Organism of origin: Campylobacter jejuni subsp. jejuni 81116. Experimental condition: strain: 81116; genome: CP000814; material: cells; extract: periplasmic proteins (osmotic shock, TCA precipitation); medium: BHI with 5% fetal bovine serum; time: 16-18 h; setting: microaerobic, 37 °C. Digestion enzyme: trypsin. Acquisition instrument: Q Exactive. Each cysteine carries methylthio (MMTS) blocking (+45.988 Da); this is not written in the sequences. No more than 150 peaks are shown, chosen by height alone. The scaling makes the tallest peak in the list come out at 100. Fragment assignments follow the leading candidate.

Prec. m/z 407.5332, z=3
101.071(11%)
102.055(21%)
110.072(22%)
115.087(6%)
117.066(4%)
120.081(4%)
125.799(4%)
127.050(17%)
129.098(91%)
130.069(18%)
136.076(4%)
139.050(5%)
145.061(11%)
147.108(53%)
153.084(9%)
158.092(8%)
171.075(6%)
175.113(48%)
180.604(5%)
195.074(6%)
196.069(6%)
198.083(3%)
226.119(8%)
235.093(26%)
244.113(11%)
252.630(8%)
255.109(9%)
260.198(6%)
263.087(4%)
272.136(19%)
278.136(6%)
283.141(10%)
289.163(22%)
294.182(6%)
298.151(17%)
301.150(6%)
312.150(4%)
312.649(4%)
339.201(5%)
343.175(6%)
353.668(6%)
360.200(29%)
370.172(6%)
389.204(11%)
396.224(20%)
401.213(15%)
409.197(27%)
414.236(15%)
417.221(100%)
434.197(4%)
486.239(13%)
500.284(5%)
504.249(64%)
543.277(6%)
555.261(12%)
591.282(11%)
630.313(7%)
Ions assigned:
m/z 289.16: y(2) +NR
m/z 360.20: y(3) +A
m/z 180.60: y(3)^2
m/z 417.22: y(4) +G
m/z 504.25: y(5) +S
m/z 252.63: y(5)^2
m/z 591.28: y(6) +S
m/z 301.15: b(3) +GDK
m/z 414.24: b(4) +L
m/z 543.28: b(5) +E
m/z 630.31: b(6) +S
m/z 158.09: y(1)-NH3
m/z 272.14: y(2)-NH3
m/z 343.18: y(3)-NH3
m/z 486.24: y(5)-H2O
m/z 244.11: y(5)-NH3^2
m/z 283.14: b(3)-H2O
m/z 396.22: b(4)-H2O
m/z 145.06: a(2)
m/z 102.06: immonium E
Proposed peptides:
1. GDKLESSSGANR, probability 0.99
Modifications: none
Monoisotopic mass: 1219.5793 Da
Precursor error: -1.2 ppm
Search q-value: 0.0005
Observed mass: 1219.578 Da